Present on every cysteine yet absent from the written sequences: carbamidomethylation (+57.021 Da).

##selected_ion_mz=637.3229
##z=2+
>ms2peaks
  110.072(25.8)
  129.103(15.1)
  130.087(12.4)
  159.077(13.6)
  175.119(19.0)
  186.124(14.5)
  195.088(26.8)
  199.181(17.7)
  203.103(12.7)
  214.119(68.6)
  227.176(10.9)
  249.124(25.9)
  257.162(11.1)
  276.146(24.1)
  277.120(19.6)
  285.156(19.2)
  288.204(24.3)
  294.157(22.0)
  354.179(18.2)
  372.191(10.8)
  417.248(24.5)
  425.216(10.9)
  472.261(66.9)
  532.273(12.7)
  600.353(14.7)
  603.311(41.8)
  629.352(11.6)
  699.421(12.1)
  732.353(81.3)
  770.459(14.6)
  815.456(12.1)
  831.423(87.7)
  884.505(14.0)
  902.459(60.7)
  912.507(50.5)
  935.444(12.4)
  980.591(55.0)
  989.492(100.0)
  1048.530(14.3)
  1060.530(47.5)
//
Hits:
1. VNADRTGQAWR (confidence 90%)
PTMs: none; Molecular formula: C53H84N20O17; Precursor mass error: -0.9 ppm; Explained intensity: 24%; Bonds covered: 3 of 10; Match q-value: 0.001; Precursor neutral mass: 1272.631 Da; Residues whose order the peaks leave open: V1-N2, D4-W10
What each peak is:
  989.492 y8
  214.119 b2
  1060.530 y9
  285.156 b3
  175.119 y1
  186.124 a2
  257.162 a3

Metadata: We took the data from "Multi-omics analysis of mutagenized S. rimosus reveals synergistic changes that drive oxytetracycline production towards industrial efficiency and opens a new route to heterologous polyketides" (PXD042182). The biological source of the sample is Streptomyces rimosus subsp. rimosus. Sample details: material: cells. Digestion enzyme: trypsin. Which instrument? Q Exactive HF. Processing: isotope clusters collapsed and converted to charge 1; other peaks left as measured.